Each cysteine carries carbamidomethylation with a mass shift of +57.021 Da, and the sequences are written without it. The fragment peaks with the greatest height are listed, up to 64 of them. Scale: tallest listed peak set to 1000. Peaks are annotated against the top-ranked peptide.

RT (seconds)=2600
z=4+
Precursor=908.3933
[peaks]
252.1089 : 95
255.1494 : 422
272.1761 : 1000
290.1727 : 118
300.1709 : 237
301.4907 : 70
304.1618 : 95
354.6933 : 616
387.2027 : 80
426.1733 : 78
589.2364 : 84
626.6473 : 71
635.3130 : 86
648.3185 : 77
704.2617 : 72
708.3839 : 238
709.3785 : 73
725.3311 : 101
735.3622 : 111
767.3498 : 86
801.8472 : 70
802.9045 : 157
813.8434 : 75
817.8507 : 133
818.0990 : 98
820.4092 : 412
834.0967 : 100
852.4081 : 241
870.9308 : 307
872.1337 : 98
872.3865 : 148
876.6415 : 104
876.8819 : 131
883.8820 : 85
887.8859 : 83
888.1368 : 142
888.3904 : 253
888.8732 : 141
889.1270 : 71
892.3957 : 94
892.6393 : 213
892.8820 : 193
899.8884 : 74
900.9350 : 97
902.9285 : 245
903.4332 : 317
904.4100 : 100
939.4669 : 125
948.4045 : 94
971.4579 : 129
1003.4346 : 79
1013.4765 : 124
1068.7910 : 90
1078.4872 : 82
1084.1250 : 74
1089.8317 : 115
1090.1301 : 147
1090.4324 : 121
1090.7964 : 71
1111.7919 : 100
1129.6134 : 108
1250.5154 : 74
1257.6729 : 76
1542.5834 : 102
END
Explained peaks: 272.1761 a2, 290.1727 y4++, 300.1709 b2, 354.6933 y5++, 387.2027 b3, 426.1733 int(SSNH), 708.3839 y5, 725.3311 b6, 767.3498 y12++, 820.4092 y14-CH4SO++, 852.4081 y14++, 870.9308 y15-CH4SO++, 888.3904 b7, 892.3957 precursor-CH4SO++++, 892.6393 precursor-CH4SO++++ 13C, 892.8820 precursor-CH4SO++++ 13C2, 902.9285 y15++, 903.4332 y15++ 13C, 939.4669 y16-CH4SO++, 971.4579 y16++, 1003.4346 b8, 1542.5834 b12
Likeliest peptide: WISSNHYDCSYEM[+15.9949]HTGLAEM[+15.9949]YVTDERFTR
Confidence: probable, 90%
Mods: oxidation on M13 and oxidation on M20
Chemical formula: C156H224N42O53S3
Calculated monoisotopic mass: 3629.5286 Da
Precursor error: +4.3 ppm
Matched intensity: 54%
Bonds covered: 12 of 28
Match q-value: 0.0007
Precursor neutral mass: 3629.544 Da
Order not fixed by the main ion series: W1-I2, S4-H6, C9-E12, G16-L17, A18-D24, R26-R29

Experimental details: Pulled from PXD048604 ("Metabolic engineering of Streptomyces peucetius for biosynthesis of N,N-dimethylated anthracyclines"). The sample was prepared from Streptomyces peucetius subsp. caesius. For digestion, trypsin was used. Instrument: Q Exactive HF, HCD.